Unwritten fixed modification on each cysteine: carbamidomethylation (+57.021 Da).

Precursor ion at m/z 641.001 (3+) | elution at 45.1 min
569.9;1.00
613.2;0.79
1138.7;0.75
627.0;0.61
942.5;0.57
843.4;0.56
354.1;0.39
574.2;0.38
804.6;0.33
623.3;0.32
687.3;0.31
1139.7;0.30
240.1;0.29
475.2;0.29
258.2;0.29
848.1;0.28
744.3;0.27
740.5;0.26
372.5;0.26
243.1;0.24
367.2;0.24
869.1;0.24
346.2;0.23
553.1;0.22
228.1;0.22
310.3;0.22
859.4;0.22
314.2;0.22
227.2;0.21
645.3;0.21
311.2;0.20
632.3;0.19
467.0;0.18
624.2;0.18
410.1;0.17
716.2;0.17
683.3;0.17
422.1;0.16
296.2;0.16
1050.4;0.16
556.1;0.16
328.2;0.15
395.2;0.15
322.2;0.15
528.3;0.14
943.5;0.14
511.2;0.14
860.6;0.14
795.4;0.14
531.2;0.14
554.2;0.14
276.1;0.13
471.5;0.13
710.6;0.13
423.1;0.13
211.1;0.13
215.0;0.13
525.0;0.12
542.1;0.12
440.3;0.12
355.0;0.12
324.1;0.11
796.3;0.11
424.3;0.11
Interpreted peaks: y2 = 310.3, y3 = 367.2, y4 = 553.1, y5 = 716.2, y11++ = 687.3, y14++ = 848.1, b2 = 227.2
Top candidate: LLALHTQGEEIYWGYK (90%)
Calculated mass: 1919.9781 Da
Explained intensity: 11%
Bond coverage: 6 of 15
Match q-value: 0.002
Protein: Uncharacterized protein YqgT (yqgT, P54497)
Organism: Bacillus subtilis
Observed mass: 1919.981 Da
Order not shown by the fragments: A3-H5, T6-I11, Y15-K16

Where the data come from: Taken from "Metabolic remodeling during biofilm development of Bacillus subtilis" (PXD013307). Sample organism: Bacillus subtilis subsp. subtilis NCIB 3610 = ATCC 6051 = DSM 10. Sample conditions: strain: NCIB 3610; material: pellicle biofilm cells; time: 32 h. Cleaved with trypsin. Fragment ions were generated by HCD. MS2 resolution: low (0.5 m/z tolerance).